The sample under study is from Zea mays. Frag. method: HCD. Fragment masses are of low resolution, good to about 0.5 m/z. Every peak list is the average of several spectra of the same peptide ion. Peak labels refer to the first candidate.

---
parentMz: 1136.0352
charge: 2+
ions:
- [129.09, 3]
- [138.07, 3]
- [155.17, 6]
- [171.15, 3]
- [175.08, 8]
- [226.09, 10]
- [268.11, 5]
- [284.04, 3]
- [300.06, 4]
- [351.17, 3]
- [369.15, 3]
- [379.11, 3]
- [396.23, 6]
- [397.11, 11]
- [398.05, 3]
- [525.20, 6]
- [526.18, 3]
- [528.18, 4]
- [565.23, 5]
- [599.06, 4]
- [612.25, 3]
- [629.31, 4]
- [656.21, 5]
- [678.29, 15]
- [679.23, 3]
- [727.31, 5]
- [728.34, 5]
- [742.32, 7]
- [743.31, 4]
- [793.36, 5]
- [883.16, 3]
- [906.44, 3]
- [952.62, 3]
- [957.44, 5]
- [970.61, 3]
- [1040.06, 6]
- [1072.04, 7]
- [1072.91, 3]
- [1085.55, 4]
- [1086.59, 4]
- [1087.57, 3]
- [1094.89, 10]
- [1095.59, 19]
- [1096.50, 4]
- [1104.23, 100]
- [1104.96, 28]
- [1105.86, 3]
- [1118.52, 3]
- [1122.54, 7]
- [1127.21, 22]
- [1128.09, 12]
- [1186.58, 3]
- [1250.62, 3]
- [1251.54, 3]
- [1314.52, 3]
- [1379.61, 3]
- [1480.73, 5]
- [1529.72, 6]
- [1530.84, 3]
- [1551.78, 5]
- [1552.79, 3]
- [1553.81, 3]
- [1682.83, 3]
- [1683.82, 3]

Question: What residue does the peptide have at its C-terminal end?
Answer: R (arginine).

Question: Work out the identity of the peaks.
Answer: {"175.08": "y1 +R", "629.31": "y5", "742.32": "y6 +L", "1186.58": "y10", "1314.52": "y11 +Q", "1072.04": "y19++", "226.09": "b2 +KP", "396.23": "b4 +GL", "656.21": "b6 +EM", "727.31": "b7 +A", "957.44": "b9 +TE", "1085.55": "b10 +Q", "1529.72": "b14", "612.25": "y5-NH3", "1127.21": "p-H2O++", "743.31": "y6 iso1", "1530.84": "b14 iso1"}

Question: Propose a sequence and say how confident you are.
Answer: KPGLEMATEQSELDLSYGM(ox)R (high)

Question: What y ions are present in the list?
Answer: y1, y5, y6, y10, y11 and y19.

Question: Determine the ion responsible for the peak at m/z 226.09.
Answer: The ion observed at m/z 226.09 is b2. It represents the first 2 residues (KP), charge 1+.